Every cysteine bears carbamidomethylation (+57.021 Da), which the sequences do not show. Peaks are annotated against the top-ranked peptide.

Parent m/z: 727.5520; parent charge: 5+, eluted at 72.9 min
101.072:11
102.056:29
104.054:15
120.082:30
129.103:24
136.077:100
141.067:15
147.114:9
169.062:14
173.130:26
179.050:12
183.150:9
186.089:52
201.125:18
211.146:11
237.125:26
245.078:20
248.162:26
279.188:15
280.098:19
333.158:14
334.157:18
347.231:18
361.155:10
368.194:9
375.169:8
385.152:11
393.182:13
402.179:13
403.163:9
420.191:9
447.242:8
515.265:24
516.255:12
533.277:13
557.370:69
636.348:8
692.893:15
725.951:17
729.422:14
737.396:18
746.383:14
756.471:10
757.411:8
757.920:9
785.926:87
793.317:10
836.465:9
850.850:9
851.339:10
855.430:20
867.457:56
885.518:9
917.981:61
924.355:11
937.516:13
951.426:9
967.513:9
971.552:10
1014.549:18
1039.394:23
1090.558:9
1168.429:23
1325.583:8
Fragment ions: 101.07 Imm-Q, 102.06 Imm-E, 104.05 Imm-M, 120.08 Imm-F, 129.10 y1-H2O, 136.08 Imm-Y, 147.11 y1, 169.06 b2-NH3, 173.13 SL-CO internal, 183.15 LP-CO internal, 186.09 b2, 201.13 SL internal, 211.15 LP internal, 245.08 DE internal, 248.16 y2, 279.19 y5^2+, 333.16 b3, 347.23 y3, 402.18 b4-H2O, 403.16 b4-NH3, 420.19 b4, 515.27 b5-H2O, 516.26 b5-NH3, 533.28 b5, 557.37 y5, 636.35 y11^2+, 692.89 y12^2+, 756.47 y7, 757.41 y13^2+, 757.92 y13^2+ M+1, 785.93 y14^2+, 850.85 b14^2+, 867.46 y15^2+, 885.52 y8, 917.98 y16^2+, 967.51 y17^2+, 1014.55 y9, 1325.58 b11
Top hit: ANFSLPEKCDYMDEVTYGELEKEEAQPIVTK - confident
Modifications: only the fixed ones
Calculated mass: 3632.6902 Da
Error: +9.2 ppm
Matched intensity: 72%
Stretches of unproven order: A1-N2, P6-Y11, M12-E14, E21-K22, A25-Q26, P27-I28

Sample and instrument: The sample derives from Homo sapiens. Conditions of this sample: extract: whole proteome; method: triplex SILAC (light/medium/heavy), basic reversed-phase fractionation, Q Exactive; silac mix: light DMSO, medium lenalidomide 1 uM, heavy lenalidomide 10 uM; fraction: 22. Digest: trypsin. Note that fragmentation was by HCD.